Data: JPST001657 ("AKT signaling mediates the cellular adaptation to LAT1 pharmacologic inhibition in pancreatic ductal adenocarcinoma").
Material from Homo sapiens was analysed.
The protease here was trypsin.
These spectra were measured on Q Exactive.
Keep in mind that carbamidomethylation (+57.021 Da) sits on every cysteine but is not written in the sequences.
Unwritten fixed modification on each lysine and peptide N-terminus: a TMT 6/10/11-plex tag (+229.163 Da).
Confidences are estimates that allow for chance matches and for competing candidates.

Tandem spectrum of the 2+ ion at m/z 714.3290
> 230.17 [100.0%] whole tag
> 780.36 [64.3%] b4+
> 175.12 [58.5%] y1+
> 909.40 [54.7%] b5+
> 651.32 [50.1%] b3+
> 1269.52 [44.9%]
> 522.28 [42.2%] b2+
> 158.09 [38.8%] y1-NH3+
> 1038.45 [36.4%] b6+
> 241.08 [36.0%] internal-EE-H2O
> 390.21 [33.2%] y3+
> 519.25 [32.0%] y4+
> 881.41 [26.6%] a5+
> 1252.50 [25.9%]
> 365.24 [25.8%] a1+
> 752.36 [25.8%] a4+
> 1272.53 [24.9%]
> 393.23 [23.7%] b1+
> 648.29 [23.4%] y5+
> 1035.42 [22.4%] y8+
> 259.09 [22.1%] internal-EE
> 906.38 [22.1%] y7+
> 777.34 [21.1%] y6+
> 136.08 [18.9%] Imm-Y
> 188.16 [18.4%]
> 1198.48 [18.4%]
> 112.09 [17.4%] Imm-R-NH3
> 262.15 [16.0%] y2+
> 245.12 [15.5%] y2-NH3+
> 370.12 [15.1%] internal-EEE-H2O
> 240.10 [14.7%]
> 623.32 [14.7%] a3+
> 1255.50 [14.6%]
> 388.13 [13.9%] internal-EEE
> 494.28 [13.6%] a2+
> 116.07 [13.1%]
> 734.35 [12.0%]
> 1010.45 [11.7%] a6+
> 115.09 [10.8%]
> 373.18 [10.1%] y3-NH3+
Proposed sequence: YEEEEEQSR
Assignment confidence: secure
Alternatives: -
Modified residues: only the fixed ones; Formula: C56[13C]4H91N14[15N]O25; Theoretical neutral mass: 1426.6415 Da; Precursor error: +1.4 ppm; Bonds covered: 8 of 8; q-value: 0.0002; Source protein: FACT complex subunit SPT16 (SUPT16H, Q9Y5B9); Taxon: Homo sapiens; Order taken from the database: none